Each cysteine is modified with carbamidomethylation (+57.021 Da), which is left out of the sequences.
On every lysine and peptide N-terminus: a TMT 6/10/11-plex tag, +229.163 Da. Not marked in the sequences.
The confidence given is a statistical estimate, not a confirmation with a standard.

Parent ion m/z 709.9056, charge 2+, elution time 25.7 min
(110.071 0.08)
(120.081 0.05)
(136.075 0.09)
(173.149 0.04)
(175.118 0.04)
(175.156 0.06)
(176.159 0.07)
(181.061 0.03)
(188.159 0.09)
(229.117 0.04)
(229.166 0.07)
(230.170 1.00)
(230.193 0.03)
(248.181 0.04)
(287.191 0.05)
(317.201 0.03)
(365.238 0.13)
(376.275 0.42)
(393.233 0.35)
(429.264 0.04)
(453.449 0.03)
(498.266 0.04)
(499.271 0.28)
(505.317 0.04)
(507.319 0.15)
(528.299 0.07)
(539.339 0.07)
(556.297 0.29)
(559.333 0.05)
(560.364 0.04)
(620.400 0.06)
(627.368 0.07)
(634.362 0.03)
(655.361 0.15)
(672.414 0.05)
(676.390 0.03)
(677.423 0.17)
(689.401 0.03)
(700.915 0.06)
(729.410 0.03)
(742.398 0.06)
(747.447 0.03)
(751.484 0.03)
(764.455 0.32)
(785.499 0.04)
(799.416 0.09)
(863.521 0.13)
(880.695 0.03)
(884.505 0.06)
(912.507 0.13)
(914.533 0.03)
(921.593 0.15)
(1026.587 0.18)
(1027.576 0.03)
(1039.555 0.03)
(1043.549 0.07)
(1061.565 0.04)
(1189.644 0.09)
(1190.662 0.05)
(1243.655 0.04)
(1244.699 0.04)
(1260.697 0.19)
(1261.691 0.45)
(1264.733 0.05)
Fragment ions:
m/z 376.275: y1
m/z 507.319: y2
m/z 620.400: y3
m/z 677.423: y4
m/z 764.455: y5
m/z 863.521: y6
m/z 1026.587: y7
m/z 393.233: b1
m/z 556.297: b2
m/z 655.361: b3
m/z 742.398: b4
m/z 799.416: b5
m/z 912.507: b6
m/z 1043.549: b7
m/z 365.238: a1
m/z 528.299: a2
m/z 627.368: a3
m/z 884.505: a6
m/z 136.075: imm(Y)
m/z 230.170: tag ion
Peptide: YYVSGLMK
ID confidence: highly likely
Close rivals: none close
Elemental formula: C61[13C]8H109N11[15N]2O16S
Precursor error: -5.5 ppm
Backbone bonds with an ion: 7 of 7
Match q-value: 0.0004
Species: Gallus gallus
Measured neutral mass: 1417.797 Da
Further peaks fit a co-eluting peptide: SLELIEEK (2+), giving y2 505.317, b3 559.333, y3 634.362, b4 672.414, y4 747.447, b5 785.499

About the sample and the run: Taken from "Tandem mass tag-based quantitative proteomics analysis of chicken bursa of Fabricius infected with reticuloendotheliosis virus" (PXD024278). The specimen is from Gallus gallus. Sample conditions: strain: specific-pathogen-free chicken; material: bursa of Fabricius; fraction: 5. The digest was prepared with trypsin. The fragmentation method was HCD, and the measurements were made on Q Exactive Plus.